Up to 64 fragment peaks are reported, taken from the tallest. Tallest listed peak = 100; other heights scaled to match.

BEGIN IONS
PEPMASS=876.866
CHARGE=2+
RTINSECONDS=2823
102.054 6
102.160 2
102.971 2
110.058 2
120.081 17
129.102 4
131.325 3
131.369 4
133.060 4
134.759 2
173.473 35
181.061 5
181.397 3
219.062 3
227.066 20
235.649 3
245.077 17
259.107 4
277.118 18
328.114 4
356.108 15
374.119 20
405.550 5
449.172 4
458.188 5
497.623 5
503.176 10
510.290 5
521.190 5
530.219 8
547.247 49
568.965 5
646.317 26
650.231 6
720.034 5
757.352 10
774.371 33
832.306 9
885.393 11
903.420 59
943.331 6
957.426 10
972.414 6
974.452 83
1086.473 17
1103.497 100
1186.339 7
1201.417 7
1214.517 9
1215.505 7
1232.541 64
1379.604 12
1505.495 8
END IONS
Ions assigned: {"a1": 102.054, "Imm-F": 120.081, "y1": 133.060, "b2-18": 227.066, "b2": 245.077, "internal EF-18": 259.107, "internal EF": 277.118, "b3-18": 356.108, "b3": 374.119, "internal EAEQ": 458.188, "b4-18": 503.176, "b4": 521.190, "y4-17": 530.219, "y4": 547.247, "y5": 646.317, "b5": 650.231, "y6-17": 757.352, "y6": 774.371, "b7-18": 832.306, "y7": 903.420, "y8-17": 957.426, "y8": 974.452, "y9-17": 1086.473, "y9": 1103.497, "y10-18": 1214.517, "y10-17": 1215.505, "y10": 1232.541, "y11": 1379.604}
Possible sequences:
1. EDEFEEAEQVREEN - 99%
PTMs: none
Intensity explained: 82%
Species: Homo sapiens
Order not shown by the fragments: E1-D2, R11-E13

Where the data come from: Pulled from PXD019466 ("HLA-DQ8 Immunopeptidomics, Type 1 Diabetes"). The analysed material came from Homo sapiens. The sample: material: B lymphoblastoid cells (EBV-transformed), HLA-DQ8 immunopurified peptides; extract: anti-HLA-DQ immunoaffinity, acid elution. Which protease was used? None; the peptides were measured undigested. Instrument = Orbitrap Fusion.